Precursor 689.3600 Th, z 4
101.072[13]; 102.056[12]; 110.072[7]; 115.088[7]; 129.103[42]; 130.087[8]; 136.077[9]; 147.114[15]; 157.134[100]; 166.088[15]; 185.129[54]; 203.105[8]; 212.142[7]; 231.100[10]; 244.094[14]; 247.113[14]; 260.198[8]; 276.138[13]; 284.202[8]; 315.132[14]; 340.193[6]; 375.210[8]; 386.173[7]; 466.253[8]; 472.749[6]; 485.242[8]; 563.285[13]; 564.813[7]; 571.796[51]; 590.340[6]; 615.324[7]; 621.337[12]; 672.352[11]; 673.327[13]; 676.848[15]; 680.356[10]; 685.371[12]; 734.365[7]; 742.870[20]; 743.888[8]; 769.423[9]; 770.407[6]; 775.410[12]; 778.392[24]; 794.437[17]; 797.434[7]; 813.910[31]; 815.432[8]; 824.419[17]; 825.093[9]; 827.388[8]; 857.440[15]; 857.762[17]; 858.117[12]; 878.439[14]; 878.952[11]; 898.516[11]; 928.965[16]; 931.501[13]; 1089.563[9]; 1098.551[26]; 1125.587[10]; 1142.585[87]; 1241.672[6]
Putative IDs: {"ALVM[Oxidation]KPLETEAADQVPNHGFAMQLK": 0.99}
Mods: oxidation on M4 | Chemical formula: C121H196N32O37S2 | Monoisotopic mass: 2753.3881 Da | Precursor error: +8.3 ppm | Share of listed intensity explained: 82% | Backbone bonds with an ion: 18 of 24 | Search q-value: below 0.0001 | Measured neutral mass: 2753.411 Da
Fragment matches:
101.07,Imm-Q
102.06,Imm-E
110.07,Imm-H
129.10,y1-H2O
130.09,y1-NH3
147.11,y1
157.13,a2
185.13,b2
203.11,ET-CO internal
231.10,ET internal
244.09,DQ internal
247.11,VM[Oxidation] internal
260.20,y2
276.14,M[Oxidation]K internal
284.20,b3
315.13,ADQ internal
340.19,PLE internal
375.21,VM[Oxidation]K internal
386.17,AADQ internal
466.25,y8++
563.29,y10-NH3++
564.81,b10++
571.80,y10++
590.34,y5
621.34,y11++
673.33,b19+++
676.85,y12-NH3++
685.37,y12++
734.37,y13-NH3++
742.87,y13++
775.41,y21+++
778.39,y14++
794.44,y7
813.91,y15++
824.42,y22+++
857.44,y23+++
878.44,y16++
898.52,b8
928.97,y17++
931.50,y8
1089.56,y20-H2O++
1098.55,y20++
1142.59,y10
1241.67,y11

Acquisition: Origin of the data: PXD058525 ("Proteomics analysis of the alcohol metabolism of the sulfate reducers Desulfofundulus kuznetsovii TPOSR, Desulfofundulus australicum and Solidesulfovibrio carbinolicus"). Label-free proteomics of sulfate-reducing bacteria grown on different alcohols as electron donors, with lactate as a non-alcohol control, to identify the alcohol dehydrogenases and aldehyde oxidoreductases used. Desulfofundulus kuznetsovii TPOSR was grown on methanol, ethanol, propanediols, butanol, pentanol and heptanol, with and without cobalt and vitamin B12. Desulfofundulus australicum and Solidesulfovibrio carbinolicus were grown on methanol, ethanol and lactate, in biological triplicates. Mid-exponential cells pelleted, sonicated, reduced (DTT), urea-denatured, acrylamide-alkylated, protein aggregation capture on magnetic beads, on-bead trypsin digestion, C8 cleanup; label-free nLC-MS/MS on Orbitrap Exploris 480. Recorded for this sample: material: cells; genotype: wild type; treatment: electron donor: methanol; dose: 20 mM; medium: sulfate basal medium with cobalt and vitamin B12; time: mid-exponential phase. Peptides were generated by digestion with trypsin. Precursors were fragmented using HCD; instrument: Orbitrap Exploris 480.